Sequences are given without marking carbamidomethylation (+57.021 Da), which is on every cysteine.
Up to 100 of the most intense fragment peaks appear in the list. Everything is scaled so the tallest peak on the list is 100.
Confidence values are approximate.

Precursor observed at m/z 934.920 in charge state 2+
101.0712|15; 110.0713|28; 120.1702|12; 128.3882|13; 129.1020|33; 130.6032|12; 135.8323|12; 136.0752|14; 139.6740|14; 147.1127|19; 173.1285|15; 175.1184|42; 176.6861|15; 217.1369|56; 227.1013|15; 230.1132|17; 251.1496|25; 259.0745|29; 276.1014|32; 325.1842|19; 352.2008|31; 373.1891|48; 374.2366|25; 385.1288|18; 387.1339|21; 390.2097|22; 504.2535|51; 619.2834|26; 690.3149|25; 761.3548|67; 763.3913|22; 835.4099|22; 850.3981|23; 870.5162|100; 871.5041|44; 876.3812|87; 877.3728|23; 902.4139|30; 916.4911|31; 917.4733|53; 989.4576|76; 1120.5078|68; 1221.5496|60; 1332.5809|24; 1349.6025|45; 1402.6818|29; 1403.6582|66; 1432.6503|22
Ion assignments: y1 +R = 175.1184, y4 +SGA = 390.2097, y5 +N = 504.2535, y6 +D = 619.2834, y7 +A = 690.3149, y8 +A = 761.3548, y9 +D = 876.3812, y10 +L = 989.4576, y11 +M = 1120.5078, y12 +T = 1221.5496, y13 +Q = 1349.6025, b3 +MIQ = 373.1891, y13-NH3 = 1332.5809, y14-CH4SO = 1432.6503, a2 = 217.1369, QT internal = 230.1132, QM[Oxidation] internal = 276.1014, imm(Q) = 101.0712
Likeliest peptide: MIQM[Oxidation]QTMLDAADNSGAR (high, 99%)
PTMs: oxidation on M4 | Formula: C73H125N23O28S3 | Calculated mass: 1867.8227 Da | Matched intensity: 49% | Bonds covered: 12 of 16 | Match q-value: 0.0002 | Organism: Vibrio cholerae

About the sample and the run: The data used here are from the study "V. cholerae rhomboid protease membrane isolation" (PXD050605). Biological source: Vibrio cholerae O1 biovar El Tor str. N16961. Cells lysed by French Press, membranes pelleted by ultracentrifugation, SDS-PAGE gel cut into 10 bands, in-gel trypsin digestion, nanoLC-MS/MS on Orbitrap Fusion Lumos, data-dependent acquisition. Sample details: strain: N16961; material: membrane fraction; fraction: gel band 10. Proteins were subjected to digestion with trypsin. The measurements were made on Orbitrap Fusion Lumos.